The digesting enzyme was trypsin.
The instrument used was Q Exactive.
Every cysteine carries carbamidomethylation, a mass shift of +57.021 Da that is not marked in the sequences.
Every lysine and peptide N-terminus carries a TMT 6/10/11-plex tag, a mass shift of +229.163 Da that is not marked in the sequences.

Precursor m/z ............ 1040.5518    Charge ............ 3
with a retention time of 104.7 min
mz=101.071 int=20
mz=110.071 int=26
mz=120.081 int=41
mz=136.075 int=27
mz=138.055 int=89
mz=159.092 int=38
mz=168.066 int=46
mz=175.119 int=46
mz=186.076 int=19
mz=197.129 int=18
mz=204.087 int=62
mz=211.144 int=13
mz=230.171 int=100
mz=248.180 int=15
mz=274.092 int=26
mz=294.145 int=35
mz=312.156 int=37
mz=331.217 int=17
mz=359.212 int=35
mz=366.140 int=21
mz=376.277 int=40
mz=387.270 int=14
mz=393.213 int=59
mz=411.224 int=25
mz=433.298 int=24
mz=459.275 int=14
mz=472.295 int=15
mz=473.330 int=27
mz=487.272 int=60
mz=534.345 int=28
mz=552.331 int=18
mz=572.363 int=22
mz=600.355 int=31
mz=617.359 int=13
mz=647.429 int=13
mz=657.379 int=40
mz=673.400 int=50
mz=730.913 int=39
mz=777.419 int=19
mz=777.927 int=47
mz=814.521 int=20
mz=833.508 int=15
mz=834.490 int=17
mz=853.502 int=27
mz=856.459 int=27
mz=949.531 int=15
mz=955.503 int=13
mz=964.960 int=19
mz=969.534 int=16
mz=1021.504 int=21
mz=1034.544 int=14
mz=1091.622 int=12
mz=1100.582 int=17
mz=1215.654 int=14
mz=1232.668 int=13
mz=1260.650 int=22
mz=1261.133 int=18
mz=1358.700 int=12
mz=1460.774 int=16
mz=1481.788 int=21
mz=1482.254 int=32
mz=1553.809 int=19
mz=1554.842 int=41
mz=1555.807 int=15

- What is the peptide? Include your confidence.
  EQIGPVTQEFWDN(+0.98)LEKETEVLR
Probability: 0.90
Could also be: EQIGPVTQEFWDNLEKETEVLR with an M+1 precursor (0.05)
A deamidated peptide is hard to tell from a heavier isotope of the unmodified one.

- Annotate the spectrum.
  175.119 (y1), 387.270 (y3), 617.359 (y5), 552.331 (y7^2+), 673.400 (y9^2+), 730.913 (y10^2+), 1260.650 (y19^2+), 359.212 (b1), 487.272 (b2), 600.355 (b3), 657.379 (b4), 853.502 (b6), 1358.700 (b10), 1215.654 (y8-NH3), 331.217 (a1), 459.275 (a2), 572.363 (a3), 1034.544 (precursor-H2O^3+), 101.071 (immonium Q), 120.081 (immonium F), 159.092 (immonium W), 230.171 (whole tag)